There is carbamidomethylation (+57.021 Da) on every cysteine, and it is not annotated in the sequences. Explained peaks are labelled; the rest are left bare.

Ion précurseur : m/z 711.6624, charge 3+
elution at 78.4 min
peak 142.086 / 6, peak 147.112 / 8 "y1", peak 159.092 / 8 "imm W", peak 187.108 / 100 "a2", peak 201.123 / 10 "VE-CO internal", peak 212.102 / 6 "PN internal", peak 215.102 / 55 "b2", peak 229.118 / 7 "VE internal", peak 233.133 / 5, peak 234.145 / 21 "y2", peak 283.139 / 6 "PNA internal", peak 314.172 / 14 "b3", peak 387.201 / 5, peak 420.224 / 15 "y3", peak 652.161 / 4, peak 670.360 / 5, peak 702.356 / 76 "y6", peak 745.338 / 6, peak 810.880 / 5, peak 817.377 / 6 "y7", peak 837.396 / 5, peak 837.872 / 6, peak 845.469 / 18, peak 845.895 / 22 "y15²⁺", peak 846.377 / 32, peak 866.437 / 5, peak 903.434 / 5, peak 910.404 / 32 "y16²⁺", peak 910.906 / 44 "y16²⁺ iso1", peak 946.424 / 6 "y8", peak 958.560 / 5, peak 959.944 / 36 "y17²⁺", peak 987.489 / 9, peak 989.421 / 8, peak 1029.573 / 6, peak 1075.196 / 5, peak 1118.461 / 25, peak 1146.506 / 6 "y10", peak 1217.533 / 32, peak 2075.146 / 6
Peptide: DVVETTRGEAEEDPNAWSK
P(correct): 99%
Lower-ranked matches: none found
Elemental formula: C89H137N25O36
Calculated monoisotopic mass: 2131.9658 Da
Precursor error: -0.2 ppm
Matched intensity: 70%
From protein: Adventurous gliding motility protein S (B9G79_14315, A0A1Z3NB31)
Protein positions: 135-153
Neutral mass: 2131.965 Da
Order not fixed by the main ion series: D1-V2, T5-E9, A10-E11, P14-A16

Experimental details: Sample conditions: organism: Bdellovibrio bacteriovorus; material: cells; extract: whole cell extract; method: Q Exactive, HCD, 120 min gradient. Protease: trypsin. The data were collected using HCD fragmentation.